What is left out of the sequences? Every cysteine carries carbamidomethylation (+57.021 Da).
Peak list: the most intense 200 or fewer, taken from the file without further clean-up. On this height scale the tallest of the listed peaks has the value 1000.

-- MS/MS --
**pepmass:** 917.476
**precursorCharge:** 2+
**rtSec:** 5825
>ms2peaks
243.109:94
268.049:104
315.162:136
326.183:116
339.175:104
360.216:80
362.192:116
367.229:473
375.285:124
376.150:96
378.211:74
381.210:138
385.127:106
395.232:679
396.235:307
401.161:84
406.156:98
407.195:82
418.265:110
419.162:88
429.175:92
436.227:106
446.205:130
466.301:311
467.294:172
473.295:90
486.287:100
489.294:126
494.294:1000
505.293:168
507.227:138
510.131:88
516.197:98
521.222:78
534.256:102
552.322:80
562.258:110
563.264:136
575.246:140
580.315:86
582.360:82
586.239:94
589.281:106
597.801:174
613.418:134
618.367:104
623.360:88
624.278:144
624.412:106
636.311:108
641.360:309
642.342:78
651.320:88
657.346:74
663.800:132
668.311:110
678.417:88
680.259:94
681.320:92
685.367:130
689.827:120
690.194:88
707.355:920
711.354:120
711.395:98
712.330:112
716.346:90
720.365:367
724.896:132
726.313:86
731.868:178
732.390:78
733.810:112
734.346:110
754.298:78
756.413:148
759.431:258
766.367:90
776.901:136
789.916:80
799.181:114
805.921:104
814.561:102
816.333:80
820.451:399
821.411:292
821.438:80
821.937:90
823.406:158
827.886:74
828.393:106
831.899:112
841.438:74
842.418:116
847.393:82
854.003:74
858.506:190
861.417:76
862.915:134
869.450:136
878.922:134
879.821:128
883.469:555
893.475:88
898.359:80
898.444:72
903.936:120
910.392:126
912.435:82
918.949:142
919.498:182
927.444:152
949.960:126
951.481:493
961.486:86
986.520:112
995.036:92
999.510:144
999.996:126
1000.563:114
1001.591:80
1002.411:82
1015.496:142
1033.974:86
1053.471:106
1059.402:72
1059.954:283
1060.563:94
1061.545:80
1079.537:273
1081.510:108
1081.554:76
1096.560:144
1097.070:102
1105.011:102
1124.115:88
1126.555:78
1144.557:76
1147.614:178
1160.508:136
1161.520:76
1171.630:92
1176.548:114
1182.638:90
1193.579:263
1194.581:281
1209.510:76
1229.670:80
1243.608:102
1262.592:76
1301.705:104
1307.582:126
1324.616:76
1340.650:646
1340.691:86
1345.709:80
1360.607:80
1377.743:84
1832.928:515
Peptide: [-17.0265]-QLGIVFNQMISDSAVTK (prob. 0.50); else [-17.0265]-QLGLVFNQMISDSAVTK (prob. 0.50)
Leucine and isoleucine cannot be told apart here.
Neutral mass: 1832.937 Da
Explained peaks (best match): 395.232 [b4+], 396.235 [b4+ isotope], 418.265 [y4+], 466.301 [a5+], 494.294 [b5+], 505.293 [y5+], 623.360 [b6-H2O+], 641.360 [b6+], 707.355 [y7+], 711.354 [y13-H2O++], 720.365 [y13++], 776.901 [y14++], 820.451 [y8+], 883.469 [b8+], 951.481 [y9+], 1061.545 [y10-H2O+], 1079.537 [y10+], 1176.548 [y11-NH3+], 1193.579 [y11+], 1194.581 [y11+ isotope], 1340.650 [y12+]

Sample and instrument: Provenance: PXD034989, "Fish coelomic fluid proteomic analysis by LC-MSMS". Digestion protease: trypsin. Acquisition instrument: timsTOF Pro.